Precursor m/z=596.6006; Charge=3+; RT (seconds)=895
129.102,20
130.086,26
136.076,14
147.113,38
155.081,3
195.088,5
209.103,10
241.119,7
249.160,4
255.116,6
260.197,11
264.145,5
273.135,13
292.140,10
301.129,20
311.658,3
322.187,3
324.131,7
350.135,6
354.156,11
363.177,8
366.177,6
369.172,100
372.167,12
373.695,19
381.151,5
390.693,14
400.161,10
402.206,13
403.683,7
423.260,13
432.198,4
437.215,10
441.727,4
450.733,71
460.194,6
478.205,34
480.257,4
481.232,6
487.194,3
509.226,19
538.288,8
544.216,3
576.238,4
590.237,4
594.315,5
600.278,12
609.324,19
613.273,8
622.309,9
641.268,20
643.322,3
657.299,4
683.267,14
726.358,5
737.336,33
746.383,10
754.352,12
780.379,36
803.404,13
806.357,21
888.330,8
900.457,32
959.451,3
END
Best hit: HYAHIDC[+47.9847]PGHADYIK
ID confidence: probable
Other candidates: nothing close
Chemical formula: C78H110N22O25S; Precursor error: +3.7 ppm; Intensity explained: 80%; Bonds covered: 13 of 14; Neutral mass: 1786.780 Da; Residues the ladder does not order: H1-Y2
Annotation: 147.113 [y1], 260.197 [y2], 423.260 [y3], 538.288 [y4], 609.324 [y5], 746.383 [y6], 373.695 [y6^2+], 803.404 [y7], 402.206 [y7^2+], 900.457 [y8], 450.733 [y8^2+], 301.129 [b2], 372.167 [b3], 509.226 [b4], 255.116 [b4^2+], 622.309 [b5], 311.658 [b5^2+], 737.336 [b6], 369.172 [b6^2+], 888.330 [b7], 590.237 [b10^2+], 683.267 [b12^2+], 129.102 [y1-18], 130.086 [y1-17], 441.727 [y8-18^2+], 354.156 [b3-18], 273.135 [a2], 481.232 [a4], 594.315 [a5], 155.081 [internal-PG], 195.088 [internal-GH], 209.103 [internal-AH], 292.140 [internal-PGH], 322.187 [internal-AHI], 324.131 [internal-HAD], 350.135 [internal-ADY], 363.177 [internal-PGHA], 366.177 [internal-HID], 381.151 [internal-GHAD], 437.215 [internal-AHID], 478.205 [internal-PGHAD], 487.194 [internal-HADY], 641.268 [internal-PGHADY], 136.076 [Y immonium]

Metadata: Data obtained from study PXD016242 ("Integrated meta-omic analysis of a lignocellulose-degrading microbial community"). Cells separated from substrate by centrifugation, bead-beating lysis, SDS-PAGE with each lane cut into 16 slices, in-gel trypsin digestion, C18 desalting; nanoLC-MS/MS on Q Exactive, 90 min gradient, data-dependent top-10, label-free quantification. Conditions of this sample: organism: SEM1b microbial consortium (Ruminiclostridium thermocellum, Coprothermobacter proteolyticus, Methanothermobacter thermautotrophicus and others); material: cells from culture; medium: spruce cellulose medium; time: 38 h. Enzyme: trypsin. The instrument in this experiment was Q Exactive; ions were fragmented by HCD.